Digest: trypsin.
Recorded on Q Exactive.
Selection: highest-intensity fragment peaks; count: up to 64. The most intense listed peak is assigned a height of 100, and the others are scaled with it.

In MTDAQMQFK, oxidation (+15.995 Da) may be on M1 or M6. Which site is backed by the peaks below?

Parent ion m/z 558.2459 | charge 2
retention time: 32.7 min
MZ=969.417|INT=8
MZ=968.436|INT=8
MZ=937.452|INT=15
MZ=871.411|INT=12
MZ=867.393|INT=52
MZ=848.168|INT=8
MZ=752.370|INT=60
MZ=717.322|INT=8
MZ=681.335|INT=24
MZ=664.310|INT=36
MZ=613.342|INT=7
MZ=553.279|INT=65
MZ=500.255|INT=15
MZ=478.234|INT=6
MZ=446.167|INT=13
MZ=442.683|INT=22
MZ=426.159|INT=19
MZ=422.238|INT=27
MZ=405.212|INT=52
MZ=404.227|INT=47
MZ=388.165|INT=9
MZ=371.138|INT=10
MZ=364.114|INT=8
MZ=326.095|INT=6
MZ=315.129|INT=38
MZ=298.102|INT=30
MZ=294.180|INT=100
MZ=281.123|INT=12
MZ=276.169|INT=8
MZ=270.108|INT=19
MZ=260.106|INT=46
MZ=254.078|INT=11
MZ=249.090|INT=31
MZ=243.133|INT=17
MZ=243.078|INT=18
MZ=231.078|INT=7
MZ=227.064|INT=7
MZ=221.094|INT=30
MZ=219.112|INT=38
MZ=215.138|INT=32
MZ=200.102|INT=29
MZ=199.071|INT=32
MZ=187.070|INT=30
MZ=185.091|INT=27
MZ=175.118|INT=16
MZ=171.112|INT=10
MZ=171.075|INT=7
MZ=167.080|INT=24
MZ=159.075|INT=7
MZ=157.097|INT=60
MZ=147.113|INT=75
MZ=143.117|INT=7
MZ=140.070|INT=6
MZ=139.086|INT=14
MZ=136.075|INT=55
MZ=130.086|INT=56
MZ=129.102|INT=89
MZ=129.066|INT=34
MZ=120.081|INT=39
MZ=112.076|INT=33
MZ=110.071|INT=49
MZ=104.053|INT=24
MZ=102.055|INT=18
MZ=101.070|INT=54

The modified residue is M1: M(+15.99)TDAQMQFK. The fragment evidence, y(4) at 553.279, y(6) at 752.370 and y(7) at 867.393, agrees with M1 but not with M6.

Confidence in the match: very high
Matched peaks: 147.113 y(1), 294.180 y(2), 422.238 y(3), 553.279 y(4), 681.335 y(5), 752.370 y(6), 867.393 y(7), 968.436 y(8), 249.090 b(2), 364.114 b(3), 129.102 y(1)-18, 130.086 y(1)-17, 276.169 y(2)-18, 404.227 y(3)-18, 405.212 y(3)-17, 664.310 y(5)-17, 185.091 b(2)-64, 231.078 b(2)-18, 221.094 a(2), 315.129 int(DAQ), 388.165 int(QMQ), 446.167 int(DAQM), 101.070 imm Q, 104.053 imm M, 120.081 imm F